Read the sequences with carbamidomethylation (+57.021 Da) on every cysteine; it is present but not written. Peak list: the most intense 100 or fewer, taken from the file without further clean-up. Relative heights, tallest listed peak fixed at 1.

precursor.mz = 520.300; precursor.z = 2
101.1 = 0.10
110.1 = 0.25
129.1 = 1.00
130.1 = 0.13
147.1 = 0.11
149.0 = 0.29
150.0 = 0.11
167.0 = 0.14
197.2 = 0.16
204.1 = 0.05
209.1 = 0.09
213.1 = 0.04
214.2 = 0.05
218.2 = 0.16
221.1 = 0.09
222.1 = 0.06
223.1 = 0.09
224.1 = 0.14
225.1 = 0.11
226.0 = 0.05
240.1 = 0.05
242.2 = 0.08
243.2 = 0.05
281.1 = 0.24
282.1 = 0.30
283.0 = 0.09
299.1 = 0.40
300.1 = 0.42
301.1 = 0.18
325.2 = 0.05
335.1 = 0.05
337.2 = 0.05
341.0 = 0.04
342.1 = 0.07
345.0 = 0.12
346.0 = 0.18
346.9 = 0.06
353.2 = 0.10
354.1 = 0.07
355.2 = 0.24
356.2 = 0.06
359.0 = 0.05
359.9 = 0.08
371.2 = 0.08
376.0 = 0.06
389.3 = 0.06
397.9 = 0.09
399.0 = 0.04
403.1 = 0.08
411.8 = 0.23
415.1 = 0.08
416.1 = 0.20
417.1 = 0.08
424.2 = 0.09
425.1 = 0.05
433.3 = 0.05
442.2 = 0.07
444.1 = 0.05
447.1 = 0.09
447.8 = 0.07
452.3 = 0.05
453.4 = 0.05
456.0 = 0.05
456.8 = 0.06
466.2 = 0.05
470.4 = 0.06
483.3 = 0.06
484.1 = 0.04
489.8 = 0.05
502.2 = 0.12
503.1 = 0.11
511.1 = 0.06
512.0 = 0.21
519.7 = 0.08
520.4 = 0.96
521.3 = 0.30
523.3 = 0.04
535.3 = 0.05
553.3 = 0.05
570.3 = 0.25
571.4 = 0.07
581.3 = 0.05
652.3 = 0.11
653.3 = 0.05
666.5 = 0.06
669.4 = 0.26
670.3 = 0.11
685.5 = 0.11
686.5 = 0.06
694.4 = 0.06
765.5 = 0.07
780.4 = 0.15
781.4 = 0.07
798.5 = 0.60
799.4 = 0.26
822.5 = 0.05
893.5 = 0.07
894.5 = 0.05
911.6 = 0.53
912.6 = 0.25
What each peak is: 147.1 (y1), 218.2 (y2), 355.2 (y3), 483.3 (y4), 570.3 (y5), 669.4 (y6), 798.5 (y7), 911.6 (y8), 242.2 (b2), 371.2 (b3), 470.4 (b4), 685.5 (b6), 822.5 (b7), 129.1 (y1-H2O), 337.2 (y3-H2O), 466.2 (y4-NH3), 553.3 (y5-NH3), 652.3 (y6-NH3), 780.4 (y7-H2O), 224.1 (b2-H2O), 353.2 (b3-H2O), 452.3 (b4-H2O), 101.1 (a1), 214.2 (a2), 110.1 (H immonium), 356.2 (y3 M+1), 571.4 (y5 M+1), 653.3 (y6-NH3 M+1), 670.3 (y6 M+1), 686.5 (b6 M+1), 799.4 (y7 M+1), 912.6 (y8 M+1)
Assignment: KLEVSQHAK
ID confidence: 0.99
Modified residues: none
Monoisotopic mass: 1038.5822 Da
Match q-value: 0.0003
From protein: 60S ribosomal protein L37a, putative (Tb10.100.0110, Q38AW9)
Protein positions: 28-36
Protein's organism: Trypanosoma brucei
Order not fixed by the main ion series: none

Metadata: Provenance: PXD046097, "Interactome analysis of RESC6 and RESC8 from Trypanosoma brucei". The sample was sourced from Trypanosoma brucei. Experimental condition: strain: procyclic form 29-13; material: mitochondrial extract; extract: streptavidin pulldown of biotinylated proteins; genotype: RESC8-TurboID, RESC14 RNAi. The digestion used trypsin. Precursors were fragmented using HCD; instrument: Orbitrap Fusion Lumos. Low-resolution MS/MS; allow 0.5 m/z on fragment masses.